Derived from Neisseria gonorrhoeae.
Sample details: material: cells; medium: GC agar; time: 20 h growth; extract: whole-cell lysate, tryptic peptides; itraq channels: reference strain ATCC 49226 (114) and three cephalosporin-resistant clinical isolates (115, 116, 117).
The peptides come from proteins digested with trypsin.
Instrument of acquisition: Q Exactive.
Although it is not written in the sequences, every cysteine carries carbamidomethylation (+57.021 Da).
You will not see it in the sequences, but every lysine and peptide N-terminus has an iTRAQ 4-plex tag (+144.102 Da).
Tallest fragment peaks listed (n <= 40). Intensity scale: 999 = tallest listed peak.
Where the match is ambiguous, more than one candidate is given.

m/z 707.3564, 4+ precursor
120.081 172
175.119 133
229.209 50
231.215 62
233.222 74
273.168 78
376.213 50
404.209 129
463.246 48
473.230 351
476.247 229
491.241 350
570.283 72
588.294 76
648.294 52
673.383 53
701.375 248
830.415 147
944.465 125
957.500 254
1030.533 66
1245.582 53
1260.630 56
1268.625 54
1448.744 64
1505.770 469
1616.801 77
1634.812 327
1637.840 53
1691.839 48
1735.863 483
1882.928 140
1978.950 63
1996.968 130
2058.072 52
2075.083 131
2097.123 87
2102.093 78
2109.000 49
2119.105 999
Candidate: GAMSPLENFTEGSTFRPVIGDTAER
Confidence: 90%
Modifications: only the fixed ones | Precursor error: +6.7 ppm | Order not shown by the fragments: G1-A2, S13-R16, P17-I19, G20-D21, T22-E24
Fragment ions: y16 at 1735.86, y14 at 1505.77, b4-H2O at 473.23, b4 at 491.24, y15 at 1634.81, y9 at 957.50, b6 at 701.38, y4 at 476.25, immonium F at 120.08, b7 at 830.42, y17 at 1882.93, y1 at 175.12, y18 at 1996.97, b3 at 404.21, b8 at 944.47, b2 at 273.17, y15-H2O at 1616.80, b5 at 588.29, b5-H2O at 570.28, y13 at 1448.74, y18-H2O at 1978.95, a6 at 673.38, y6 at 648.29, a3 at 376.21, y19-NH3 at 2109.00, a4 at 463.25